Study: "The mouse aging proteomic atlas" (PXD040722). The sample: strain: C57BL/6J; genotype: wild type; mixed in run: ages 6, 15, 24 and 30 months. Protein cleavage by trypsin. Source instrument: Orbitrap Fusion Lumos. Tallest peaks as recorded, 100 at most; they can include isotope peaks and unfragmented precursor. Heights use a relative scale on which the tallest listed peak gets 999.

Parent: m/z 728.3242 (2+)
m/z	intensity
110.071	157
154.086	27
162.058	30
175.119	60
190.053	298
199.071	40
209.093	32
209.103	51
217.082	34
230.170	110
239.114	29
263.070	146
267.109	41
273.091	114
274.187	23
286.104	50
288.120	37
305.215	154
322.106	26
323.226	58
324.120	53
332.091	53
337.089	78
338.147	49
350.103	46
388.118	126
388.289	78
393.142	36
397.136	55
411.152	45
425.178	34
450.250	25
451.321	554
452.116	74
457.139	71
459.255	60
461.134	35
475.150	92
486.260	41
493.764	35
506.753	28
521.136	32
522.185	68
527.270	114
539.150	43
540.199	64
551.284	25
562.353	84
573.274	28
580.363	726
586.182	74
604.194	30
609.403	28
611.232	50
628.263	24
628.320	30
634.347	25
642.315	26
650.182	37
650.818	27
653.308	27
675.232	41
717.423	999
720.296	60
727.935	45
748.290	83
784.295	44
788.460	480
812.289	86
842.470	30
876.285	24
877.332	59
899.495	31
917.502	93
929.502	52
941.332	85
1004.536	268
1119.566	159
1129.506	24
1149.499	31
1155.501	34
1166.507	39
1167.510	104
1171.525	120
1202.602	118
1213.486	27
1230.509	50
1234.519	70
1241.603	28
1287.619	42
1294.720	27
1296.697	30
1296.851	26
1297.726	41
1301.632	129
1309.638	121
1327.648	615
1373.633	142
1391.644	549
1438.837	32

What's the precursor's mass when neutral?
Neutral mass = 2 × (m/z − 1.00728) = 1454.634 Da.

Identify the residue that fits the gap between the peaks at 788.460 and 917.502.
The distance between the peaks is 129.042, which fits the residue mass of glutamate (E), 129.043.

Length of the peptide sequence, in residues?
Residues: 9.

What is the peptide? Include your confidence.
#1 [+42.0106]-M[+15.9949]M[+15.9949]DSEAHEK[+304.2071] 99%

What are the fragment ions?
110.07 is imm(H), 162.06 is a1, 190.05 is b1, 199.07 is int SE-H2O, 209.10 is int AH, 217.08 is int SE, 239.11 is int HE-CO, 263.07 is int M[+15.9949]D, 267.11 is int HE, 273.09 is b2-CH4SO, 288.12 is int SEA, 305.22 is tag ion, 332.09 is int M[+15.9949]DS-H2O, 337.09 is b2, 338.15 is int EAH, 350.10 is int M[+15.9949]DS, 388.12 is b3-CH4SO, 425.18 is int SEAH, 450.25 is y5-H2O(2+), 451.32 is y1, 452.12 is b3, 459.26 is y5(2+), 475.15 is b4-CH4SO, 493.76 is y6-H2O(2+), 521.14 is b4-H2O, 539.15 is b4, 551.28 is y7-H2O(2+), 562.35 is y2-H2O, 580.36 is y2, 604.19 is b5-CH4SO, 650.18 is b5-H2O, 675.23 is b6-CH4SO, 717.42 is y3, 788.46 is y4, 812.29 is b7-CH4SO, 876.29 is b7, 899.50 is y5-H2O, 917.50 is y5, 941.33 is b8-CH4SO, 1004.54 is y6, 1119.57 is y7, 1202.60 is y8-CH4SO

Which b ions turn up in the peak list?
b1, b2, b3, b4 and b7.

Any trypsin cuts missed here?
No missed cleavages.

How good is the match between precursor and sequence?
The calculated m/z comes out at 728.3244, for an error of -0.3 ppm.

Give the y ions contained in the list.
y1, y2, y3, y4, y5, y6 and y7.